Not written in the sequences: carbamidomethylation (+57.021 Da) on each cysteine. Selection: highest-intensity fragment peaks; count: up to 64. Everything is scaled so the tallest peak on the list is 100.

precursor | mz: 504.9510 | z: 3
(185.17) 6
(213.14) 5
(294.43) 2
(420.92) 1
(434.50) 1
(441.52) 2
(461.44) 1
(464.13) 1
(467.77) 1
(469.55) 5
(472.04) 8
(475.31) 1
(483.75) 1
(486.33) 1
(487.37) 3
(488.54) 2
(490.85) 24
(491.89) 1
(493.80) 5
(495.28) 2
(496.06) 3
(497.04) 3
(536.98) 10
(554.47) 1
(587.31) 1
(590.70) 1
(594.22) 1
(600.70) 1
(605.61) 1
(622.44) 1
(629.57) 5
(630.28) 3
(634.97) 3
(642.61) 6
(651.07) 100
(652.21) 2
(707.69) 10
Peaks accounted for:
ion	m/z
a2	185.17
b2	213.14
y12+++	472.04
y9++	536.98
y11++	651.07
y12++	707.69
Top hit: VLGK(carb)PKQEELNSK
Estimated probability: 75%
Alternative assignments: VLGKPK(carb)QEELNSK, probability 5%
Taxon: Mus musculus; Neutral mass: 1511.831 Da

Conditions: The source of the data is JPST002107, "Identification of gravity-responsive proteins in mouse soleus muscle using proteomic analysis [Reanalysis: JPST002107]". The sample originates from Mus musculus. Sample details: strain: C57BL/6J; material: soleus muscle; treatment: hypergravity. Proteolytic enzyme: trypsin. Note that the instrument was LTQ Orbitrap Elite. The fragment scans are low resolution (about ±0.5 m/z).